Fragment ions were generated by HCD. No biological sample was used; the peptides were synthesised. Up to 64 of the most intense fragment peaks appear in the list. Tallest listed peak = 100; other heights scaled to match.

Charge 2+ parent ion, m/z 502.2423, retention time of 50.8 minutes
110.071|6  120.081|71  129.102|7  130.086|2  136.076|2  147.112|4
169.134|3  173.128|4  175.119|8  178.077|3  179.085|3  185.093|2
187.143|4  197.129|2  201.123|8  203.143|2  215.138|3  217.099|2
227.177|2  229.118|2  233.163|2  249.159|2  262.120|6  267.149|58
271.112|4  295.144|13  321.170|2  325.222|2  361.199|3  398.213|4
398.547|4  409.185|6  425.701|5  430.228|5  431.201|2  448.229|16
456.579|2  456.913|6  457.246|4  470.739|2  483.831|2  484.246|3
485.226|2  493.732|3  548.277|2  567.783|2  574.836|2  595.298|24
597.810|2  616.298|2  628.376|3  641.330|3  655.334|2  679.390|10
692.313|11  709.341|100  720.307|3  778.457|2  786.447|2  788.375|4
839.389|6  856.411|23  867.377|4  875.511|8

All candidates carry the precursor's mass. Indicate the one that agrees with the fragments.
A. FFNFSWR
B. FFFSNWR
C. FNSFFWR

Answer A: FFNFSWR. Looking at matched b and y ions, we get 8 for A, 5 for B and 5 for C.

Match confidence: 0.99
Interpreted peaks: y5 (709.341); imm(F) (120.081); a2 (267.149); y4 (595.298); y6 (856.411); y3 (448.229); b2 (295.144); y5-NH3 (692.313); y1 (175.119); FN internal (262.120); b3 (409.185); y6-NH3 (839.389); p-NH3++ (493.732); y2 (361.199); y3-NH3 (431.201)